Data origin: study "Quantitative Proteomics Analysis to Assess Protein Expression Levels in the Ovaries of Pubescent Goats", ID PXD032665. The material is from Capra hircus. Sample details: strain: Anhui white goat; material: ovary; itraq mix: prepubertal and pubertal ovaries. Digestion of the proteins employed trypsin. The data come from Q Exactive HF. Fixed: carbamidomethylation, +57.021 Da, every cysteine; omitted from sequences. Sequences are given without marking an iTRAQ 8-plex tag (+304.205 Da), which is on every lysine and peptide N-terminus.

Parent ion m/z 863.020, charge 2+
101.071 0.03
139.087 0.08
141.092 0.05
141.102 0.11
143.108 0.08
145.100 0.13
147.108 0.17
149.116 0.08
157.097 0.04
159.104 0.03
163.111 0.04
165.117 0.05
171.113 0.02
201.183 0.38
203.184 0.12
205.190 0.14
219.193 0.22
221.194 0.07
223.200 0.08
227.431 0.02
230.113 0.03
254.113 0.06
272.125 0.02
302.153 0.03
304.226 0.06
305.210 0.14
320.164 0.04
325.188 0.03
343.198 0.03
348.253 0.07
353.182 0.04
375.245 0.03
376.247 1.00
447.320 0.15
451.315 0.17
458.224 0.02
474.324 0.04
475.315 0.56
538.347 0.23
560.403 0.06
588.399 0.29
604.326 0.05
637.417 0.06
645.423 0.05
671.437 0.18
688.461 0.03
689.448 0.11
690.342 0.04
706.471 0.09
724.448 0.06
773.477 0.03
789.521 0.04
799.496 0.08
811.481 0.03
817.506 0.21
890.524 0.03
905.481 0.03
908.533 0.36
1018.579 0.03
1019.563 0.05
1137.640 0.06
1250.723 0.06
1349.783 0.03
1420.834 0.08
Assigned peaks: {"451.315": "y1", "538.347": "y2", "637.417": "y3", "724.448": "y4", "811.481": "y5", "908.533": "y6", "1137.640": "y8", "1250.723": "y9", "1349.783": "y10", "376.247": "b1", "475.315": "b2", "588.399": "b3", "689.448": "b4", "817.506": "b5", "890.524": "y6-H2O", "1018.579": "y7-H2O", "1019.563": "y7-NH3", "671.437": "b4-H2O", "799.496": "b5-H2O", "348.253": "a1", "447.320": "a2", "560.403": "a3", "230.113": "int(TQ)", "254.113": "int(PSS-H2O)", "272.125": "int(PSS)", "325.188": "int(LTQ-H2O)", "343.198": "int(LTQ)", "458.224": "int(PSSVS)", "101.071": "immonium Q", "305.210": "tag ion"}
Call: AVLTQPSSVSK (firm)
PTMs: only the fixed ones; Bonds covered: 10 of 10; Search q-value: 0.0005; Observed mass: 1724.025 Da